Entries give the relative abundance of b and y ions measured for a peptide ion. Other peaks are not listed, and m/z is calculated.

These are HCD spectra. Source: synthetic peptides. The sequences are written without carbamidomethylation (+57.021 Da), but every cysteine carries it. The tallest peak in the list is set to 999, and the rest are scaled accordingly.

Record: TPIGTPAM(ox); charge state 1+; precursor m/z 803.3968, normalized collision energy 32
productMz = 702.349, relInt = 43, label = y7; productMz = 638.351, relInt = 77, label = b7; productMz = 605.296, relInt = 12, label = y6; productMz = 567.314, relInt = 11, label = b6; productMz = 492.212, relInt = 19, label = y5;
productMz = 470.261, relInt = 242, label = b5; productMz = 435.191, relInt = 82, label = y4; productMz = 369.213, relInt = 209, label = b4; productMz = 334.143, relInt = 999, label = y3; productMz = 312.192, relInt = 70, label = b3;
productMz = 237.090, relInt = 161, label = y2; productMz = 199.108, relInt = 110, label = b2; productMz = 166.053, relInt = 265, label = y1

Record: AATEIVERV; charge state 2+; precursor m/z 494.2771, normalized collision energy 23
productMz = 916.510, relInt = 27, label = y8; productMz = 870.468, relInt = 23, label = b8; productMz = 845.473, relInt = 328, label = y7; productMz = 744.425, relInt = 367, label = y6; productMz = 714.367, relInt = 15, label = b7;
productMz = 615.382, relInt = 889, label = y5; productMz = 585.324, relInt = 46, label = b6; productMz = 502.298, relInt = 999, label = y4; productMz = 486.256, relInt = 178, label = b5; productMz = 458.759, relInt = 50, label = y8²⁺;
productMz = 435.738, relInt = 146, label = b8²⁺; productMz = 423.240, relInt = 733, label = y7²⁺; productMz = 403.230, relInt = 313, label = y3; productMz = 373.172, relInt = 237, label = b4; productMz = 372.716, relInt = 25, label = y6²⁺;
productMz = 308.195, relInt = 30, label = y5²⁺; productMz = 274.187, relInt = 104, label = y2; productMz = 251.653, relInt = 5, label = y4²⁺; productMz = 244.129, relInt = 225, label = b3; productMz = 143.081, relInt = 252, label = b2;
productMz = 118.086, relInt = 19, label = y1

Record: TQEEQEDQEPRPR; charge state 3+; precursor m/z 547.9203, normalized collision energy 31
productMz = 782.427, relInt = 17, label = y6; productMz = 770.853, relInt = 36, label = y12²⁺; productMz = 706.824, relInt = 999, label = y11²⁺; productMz = 642.302, relInt = 285, label = y10²⁺; productMz = 577.781, relInt = 190, label = y9²⁺;
productMz = 525.326, relInt = 74, label = y4; productMz = 513.752, relInt = 108, label = y8²⁺; productMz = 449.230, relInt = 79, label = y7²⁺; productMz = 391.717, relInt = 154, label = y6²⁺; productMz = 359.156, relInt = 47, label = b3;
productMz = 327.688, relInt = 6, label = y5²⁺; productMz = 272.172, relInt = 17, label = y2; productMz = 263.166, relInt = 51, label = y4²⁺; productMz = 230.114, relInt = 275, label = b2; productMz = 175.119, relInt = 26, label = y1

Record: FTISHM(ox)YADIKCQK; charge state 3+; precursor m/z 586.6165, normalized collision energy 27
productMz = 1082.461, relInt = 267, label = b9; productMz = 1025.508, relInt = 56, label = y8; productMz = 862.445, relInt = 68, label = y7; productMz = 805.887, relInt = 453, label = y13²⁺; productMz = 791.408, relInt = 184, label = y6;
productMz = 755.363, relInt = 999, label = y12²⁺; productMz = 698.821, relInt = 805, label = y11²⁺; productMz = 676.381, relInt = 94, label = y5; productMz = 655.305, relInt = 336, label = y10²⁺; productMz = 563.297, relInt = 137, label = y4;
productMz = 541.734, relInt = 39, label = b9²⁺; productMz = 435.202, relInt = 165, label = y3; productMz = 431.726, relInt = 25, label = y7²⁺; productMz = 396.208, relInt = 28, label = y6²⁺; productMz = 338.694, relInt = 655, label = y5²⁺;
productMz = 249.123, relInt = 350, label = b2; productMz = 147.113, relInt = 65, label = y1